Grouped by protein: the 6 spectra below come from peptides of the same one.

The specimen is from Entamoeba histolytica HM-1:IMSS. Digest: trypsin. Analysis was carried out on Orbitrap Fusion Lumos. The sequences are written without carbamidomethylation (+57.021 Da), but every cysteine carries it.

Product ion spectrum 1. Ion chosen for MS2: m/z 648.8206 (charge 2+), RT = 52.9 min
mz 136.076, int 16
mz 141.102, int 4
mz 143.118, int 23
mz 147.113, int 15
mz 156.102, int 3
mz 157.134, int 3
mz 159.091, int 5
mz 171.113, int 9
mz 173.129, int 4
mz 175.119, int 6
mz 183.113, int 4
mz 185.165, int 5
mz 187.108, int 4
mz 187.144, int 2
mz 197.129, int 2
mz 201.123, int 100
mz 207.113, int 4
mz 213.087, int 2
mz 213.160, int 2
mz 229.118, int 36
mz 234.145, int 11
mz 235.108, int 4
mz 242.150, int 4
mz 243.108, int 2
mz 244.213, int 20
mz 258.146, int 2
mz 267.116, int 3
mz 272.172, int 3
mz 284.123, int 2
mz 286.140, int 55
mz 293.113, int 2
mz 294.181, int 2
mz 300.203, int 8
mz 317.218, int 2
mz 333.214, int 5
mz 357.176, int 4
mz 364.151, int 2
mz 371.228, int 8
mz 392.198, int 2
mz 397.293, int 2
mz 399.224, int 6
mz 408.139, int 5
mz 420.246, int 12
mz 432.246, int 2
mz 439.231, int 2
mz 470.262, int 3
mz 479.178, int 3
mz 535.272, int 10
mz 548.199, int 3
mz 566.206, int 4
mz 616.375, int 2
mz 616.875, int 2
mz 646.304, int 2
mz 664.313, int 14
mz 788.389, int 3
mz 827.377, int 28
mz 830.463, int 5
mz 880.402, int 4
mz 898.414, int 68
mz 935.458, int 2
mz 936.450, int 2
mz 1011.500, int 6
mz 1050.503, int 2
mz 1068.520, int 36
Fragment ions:
m/z 136.076: immonium Y
m/z 143.118: int. IG-CO
m/z 147.113: y1
m/z 171.113: int. IG
m/z 187.108: int. SV
m/z 201.123: a2
m/z 207.113: int. AY-CO
m/z 229.118: b2
m/z 234.145: y2
m/z 235.108: int. AY
m/z 242.150: int. GIA
m/z 258.146: a3
m/z 286.140: b3
m/z 293.113: int. YE
m/z 333.214: y3
m/z 364.151: int. AYE
m/z 371.228: a4
m/z 399.224: b4
m/z 408.139: int. YED
m/z 420.246: y4
m/z 470.262: b5
m/z 479.178: int. AYED
m/z 535.272: y5
m/z 646.304: y6-H2O
m/z 664.313: y6
m/z 827.377: y7
m/z 880.402: y8-H2O
m/z 898.414: y8
m/z 1011.500: y9
m/z 1050.503: y10-H2O
m/z 1068.520: y10
Proposed peptide: DIGIAYEDSVSK 99%

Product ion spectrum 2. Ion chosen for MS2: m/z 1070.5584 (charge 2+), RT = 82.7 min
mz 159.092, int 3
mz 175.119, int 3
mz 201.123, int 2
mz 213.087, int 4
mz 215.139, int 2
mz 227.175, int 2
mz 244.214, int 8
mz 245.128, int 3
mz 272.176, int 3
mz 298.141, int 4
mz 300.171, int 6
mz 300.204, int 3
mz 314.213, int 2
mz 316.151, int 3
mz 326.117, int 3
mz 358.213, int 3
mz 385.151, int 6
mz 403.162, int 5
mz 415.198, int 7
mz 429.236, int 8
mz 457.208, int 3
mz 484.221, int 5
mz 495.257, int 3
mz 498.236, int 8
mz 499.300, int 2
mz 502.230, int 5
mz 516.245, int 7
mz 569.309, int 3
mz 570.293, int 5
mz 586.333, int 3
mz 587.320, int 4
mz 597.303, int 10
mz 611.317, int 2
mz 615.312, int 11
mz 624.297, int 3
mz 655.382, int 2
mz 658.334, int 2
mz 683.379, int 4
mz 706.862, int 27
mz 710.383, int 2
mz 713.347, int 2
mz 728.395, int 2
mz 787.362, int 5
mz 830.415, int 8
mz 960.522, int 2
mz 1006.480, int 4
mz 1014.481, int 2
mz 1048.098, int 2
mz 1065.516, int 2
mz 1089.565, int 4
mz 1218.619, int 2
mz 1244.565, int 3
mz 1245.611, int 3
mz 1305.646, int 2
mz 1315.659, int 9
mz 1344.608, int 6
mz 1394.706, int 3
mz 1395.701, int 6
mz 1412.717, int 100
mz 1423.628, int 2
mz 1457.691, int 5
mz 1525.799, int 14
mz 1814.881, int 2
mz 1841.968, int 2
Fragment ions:
m/z 159.092: immonium W
m/z 175.119: y1
m/z 201.123: int. TV
m/z 272.176: a2
m/z 298.141: int. DTV-H2O
m/z 300.171: b2
m/z 316.151: int. DTV
m/z 385.151: int. WDT-H2O
m/z 403.162: int. WDT
m/z 415.198: b3
m/z 429.236: int. DTVI
m/z 498.236: b4-H2O
m/z 499.300: y4
m/z 502.230: int. WDTV
m/z 516.245: b4
m/z 569.309: y5-NH3
m/z 586.333: y5
m/z 587.320: a5
m/z 597.303: b5-H2O
m/z 615.312: b5
m/z 658.334: y11 2+
m/z 706.862: y12 2+
m/z 710.383: b6-H2O
m/z 713.347: int. PPEEFI
m/z 728.395: b6
m/z 960.522: y8
m/z 1089.565: y9
m/z 1218.619: y10
m/z 1315.659: y11
m/z 1394.706: y12-H2O
m/z 1395.701: y12-NH3
m/z 1412.717: y12
m/z 1525.799: y13
Proposed peptide: IWDTVIPPEEFINSPINR 99%
Another precursor seems to contribute: IPDPFIITNDNIYEFNSK (2+), giving y4 495.257, b5 570.293, y5 624.297, b6 683.379, y6 787.362, y11 1344.608, y12 1457.691

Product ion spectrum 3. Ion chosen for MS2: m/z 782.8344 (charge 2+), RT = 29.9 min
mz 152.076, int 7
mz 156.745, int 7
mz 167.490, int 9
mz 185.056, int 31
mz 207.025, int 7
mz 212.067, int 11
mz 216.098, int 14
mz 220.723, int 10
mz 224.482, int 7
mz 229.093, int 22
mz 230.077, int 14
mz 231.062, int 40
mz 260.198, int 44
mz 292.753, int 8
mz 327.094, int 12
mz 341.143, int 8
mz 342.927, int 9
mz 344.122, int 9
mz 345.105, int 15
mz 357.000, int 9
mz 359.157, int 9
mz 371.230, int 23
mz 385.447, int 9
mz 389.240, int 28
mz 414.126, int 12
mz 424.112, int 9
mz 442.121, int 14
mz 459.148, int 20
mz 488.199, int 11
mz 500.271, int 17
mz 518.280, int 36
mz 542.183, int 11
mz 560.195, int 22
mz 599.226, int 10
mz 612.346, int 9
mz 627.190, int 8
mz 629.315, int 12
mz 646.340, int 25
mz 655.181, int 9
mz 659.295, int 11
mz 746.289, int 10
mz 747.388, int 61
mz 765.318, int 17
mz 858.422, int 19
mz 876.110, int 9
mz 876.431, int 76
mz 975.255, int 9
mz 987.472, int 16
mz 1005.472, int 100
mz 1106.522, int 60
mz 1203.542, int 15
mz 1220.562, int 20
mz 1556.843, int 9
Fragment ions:
m/z 216.098: int. NT
m/z 229.093: int. NN
m/z 230.077: int. DN
m/z 231.062: b2
m/z 260.198: y2
m/z 327.094: b3-H2O
m/z 344.122: int. DNN
m/z 345.105: b3
m/z 359.157: int. ETQ
m/z 371.230: y3-H2O
m/z 389.240: y3
m/z 442.121: b4-NH3
m/z 459.148: b4
m/z 488.199: int. EETQ
m/z 500.271: y4-H2O
m/z 518.280: y4
m/z 542.183: b5-H2O
m/z 560.195: b5
m/z 629.315: y5-NH3
m/z 646.340: y5
m/z 659.295: y11-NH3 2+
m/z 747.388: y6
m/z 858.422: y7-H2O
m/z 876.431: y7
m/z 987.472: y8-H2O
m/z 1005.472: y8
m/z 1106.522: y9
m/z 1203.542: y10-NH3
m/z 1220.562: y10
Proposed peptide: DDNNTEETQEEIK 99%

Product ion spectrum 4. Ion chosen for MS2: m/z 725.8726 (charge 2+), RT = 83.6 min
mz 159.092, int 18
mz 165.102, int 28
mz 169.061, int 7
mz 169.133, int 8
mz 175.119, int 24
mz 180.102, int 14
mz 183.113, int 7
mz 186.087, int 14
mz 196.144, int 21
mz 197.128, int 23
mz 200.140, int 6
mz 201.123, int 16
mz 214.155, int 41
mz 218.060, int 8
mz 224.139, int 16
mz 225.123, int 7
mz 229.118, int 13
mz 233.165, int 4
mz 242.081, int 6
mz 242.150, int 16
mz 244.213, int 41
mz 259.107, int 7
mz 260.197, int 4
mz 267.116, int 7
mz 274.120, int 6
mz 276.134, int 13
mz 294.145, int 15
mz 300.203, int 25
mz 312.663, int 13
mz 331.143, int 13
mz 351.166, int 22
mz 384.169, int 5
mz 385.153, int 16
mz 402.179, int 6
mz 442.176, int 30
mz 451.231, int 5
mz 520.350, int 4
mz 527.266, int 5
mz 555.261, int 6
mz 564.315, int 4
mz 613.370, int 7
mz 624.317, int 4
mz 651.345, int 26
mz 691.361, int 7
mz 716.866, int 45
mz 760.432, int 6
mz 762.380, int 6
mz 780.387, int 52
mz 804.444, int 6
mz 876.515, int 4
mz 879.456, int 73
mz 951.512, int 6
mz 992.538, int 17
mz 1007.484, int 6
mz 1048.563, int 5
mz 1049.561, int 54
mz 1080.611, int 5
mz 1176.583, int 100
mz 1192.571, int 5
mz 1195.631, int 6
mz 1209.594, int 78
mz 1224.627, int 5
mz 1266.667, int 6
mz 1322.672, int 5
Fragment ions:
m/z 175.119: y1
m/z 183.113: int. SL-H2O
m/z 201.123: int. SL
m/z 214.155: a2
m/z 218.060: int. CG
m/z 224.139: b2-H2O
m/z 225.123: b2-NH3
m/z 229.118: int. VE
m/z 242.150: b2
m/z 274.120: int. LC
m/z 331.143: int. LCG
m/z 384.169: b3-H2O
m/z 385.153: b3-NH3
m/z 402.179: b3
m/z 442.176: b4-NH3
m/z 451.231: y3
m/z 555.261: b5-NH3
m/z 564.315: y4
m/z 651.345: y5
m/z 716.866: p-H2O 2+
m/z 762.380: y6-H2O
m/z 780.387: y6
m/z 879.456: y7
m/z 992.538: y8
m/z 1049.561: y9
m/z 1192.571: y10-NH3
m/z 1209.594: y10
m/z 1322.672: y11
Proposed peptide: QLCGLVESLFER 99%

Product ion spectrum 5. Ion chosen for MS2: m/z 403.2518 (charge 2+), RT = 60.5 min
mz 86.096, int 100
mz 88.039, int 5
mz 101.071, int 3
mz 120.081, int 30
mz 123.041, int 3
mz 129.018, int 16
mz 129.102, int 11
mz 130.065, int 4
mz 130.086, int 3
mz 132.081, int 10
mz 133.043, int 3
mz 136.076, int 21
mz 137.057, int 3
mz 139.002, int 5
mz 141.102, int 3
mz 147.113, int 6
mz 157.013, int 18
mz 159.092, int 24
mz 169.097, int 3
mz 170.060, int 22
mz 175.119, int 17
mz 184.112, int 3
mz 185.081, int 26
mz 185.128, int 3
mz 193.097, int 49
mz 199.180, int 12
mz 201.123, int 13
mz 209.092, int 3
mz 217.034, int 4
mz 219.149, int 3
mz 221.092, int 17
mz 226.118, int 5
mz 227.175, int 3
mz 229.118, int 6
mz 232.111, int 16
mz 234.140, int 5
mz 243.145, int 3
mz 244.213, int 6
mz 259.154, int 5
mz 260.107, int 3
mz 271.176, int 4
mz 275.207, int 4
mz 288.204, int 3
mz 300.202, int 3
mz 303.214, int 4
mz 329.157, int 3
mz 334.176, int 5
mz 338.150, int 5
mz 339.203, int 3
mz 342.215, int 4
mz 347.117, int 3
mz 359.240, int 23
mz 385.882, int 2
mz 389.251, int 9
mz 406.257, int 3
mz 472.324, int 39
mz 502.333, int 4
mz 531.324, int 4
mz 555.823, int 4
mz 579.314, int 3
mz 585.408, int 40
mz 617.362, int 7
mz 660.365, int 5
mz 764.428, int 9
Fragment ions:
m/z 86.096: immonium L/I
m/z 136.076: immonium Y
m/z 175.119: y1
m/z 185.128: int. IA
m/z 193.097: a2
m/z 199.180: int. LI-CO
m/z 221.092: b2
m/z 227.175: int. LI
m/z 271.176: y2-NH3
m/z 288.204: y2
m/z 334.176: b3
m/z 342.215: y3-NH3
m/z 359.240: y3
m/z 472.324: y4
m/z 585.408: y5
Proposed peptide: GYLIALR 98%
Another precursor seems to contribute: WCVFDINKK (3+), giving y1 147.113, y2 275.207, b2 347.117, y3 389.251, y4 502.333, y5 617.362, y6 764.428

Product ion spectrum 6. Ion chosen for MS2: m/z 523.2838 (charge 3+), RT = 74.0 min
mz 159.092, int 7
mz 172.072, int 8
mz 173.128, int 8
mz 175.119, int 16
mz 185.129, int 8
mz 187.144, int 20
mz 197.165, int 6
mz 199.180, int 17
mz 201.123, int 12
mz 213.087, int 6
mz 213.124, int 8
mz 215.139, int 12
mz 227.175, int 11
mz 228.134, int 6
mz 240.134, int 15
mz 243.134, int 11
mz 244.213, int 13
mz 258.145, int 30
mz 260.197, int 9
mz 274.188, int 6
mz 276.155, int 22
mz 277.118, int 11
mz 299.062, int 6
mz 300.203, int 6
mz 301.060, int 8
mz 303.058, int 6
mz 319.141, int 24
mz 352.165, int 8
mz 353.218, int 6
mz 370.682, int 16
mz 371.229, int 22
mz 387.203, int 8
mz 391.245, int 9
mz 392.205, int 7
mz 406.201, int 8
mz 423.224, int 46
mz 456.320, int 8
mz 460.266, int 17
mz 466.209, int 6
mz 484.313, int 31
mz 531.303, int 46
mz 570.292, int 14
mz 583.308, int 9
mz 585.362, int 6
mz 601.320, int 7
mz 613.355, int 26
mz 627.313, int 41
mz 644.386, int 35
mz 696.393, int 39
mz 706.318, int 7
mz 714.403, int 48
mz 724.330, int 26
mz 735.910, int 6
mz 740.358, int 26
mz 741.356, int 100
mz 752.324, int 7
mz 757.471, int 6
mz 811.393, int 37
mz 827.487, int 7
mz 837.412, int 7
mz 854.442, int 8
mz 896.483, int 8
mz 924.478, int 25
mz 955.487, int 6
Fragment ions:
m/z 172.072: int. NG
m/z 187.144: int. TL-CO
m/z 199.180: int. LI-CO
m/z 215.139: int. TL
m/z 227.175: int. LI
m/z 228.134: int. LN
m/z 240.134: b2-H2O
m/z 243.134: int. EL
m/z 258.145: b2
m/z 276.155: y2
m/z 277.118: int. FE
m/z 319.141: int. NGF
m/z 352.165: int. GFF
m/z 353.218: b3-H2O
m/z 371.229: b3
m/z 406.201: y3-NH3
m/z 423.224: y3
m/z 456.320: a4
m/z 466.209: int. NGFF
m/z 484.313: b4
m/z 570.292: y4
m/z 585.362: a5
m/z 613.355: b5
m/z 627.313: y5
m/z 696.393: b6-H2O
m/z 714.403: b6
m/z 724.330: y6-NH3
m/z 741.356: y6
m/z 827.487: b7
m/z 837.412: y7-NH3
m/z 854.442: y7
m/z 955.487: y8
Proposed peptide: KELIETLNGFFEK 99%

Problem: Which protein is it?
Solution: Protein SEY1 homolog 2 (EHI_054180, C4M6U3).

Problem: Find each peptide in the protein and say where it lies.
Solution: IWDTVIPPEEFINSPINR (240-257), QLCGLVESLFER (408-419), DIGIAYEDSVSK (501-512), KELIETLNGFFEK (699-711), GYLIALR (712-718), DDNNTEETQEEIK (813-825).

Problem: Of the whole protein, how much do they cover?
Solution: They account for 75 of the protein's 825 residues (9%).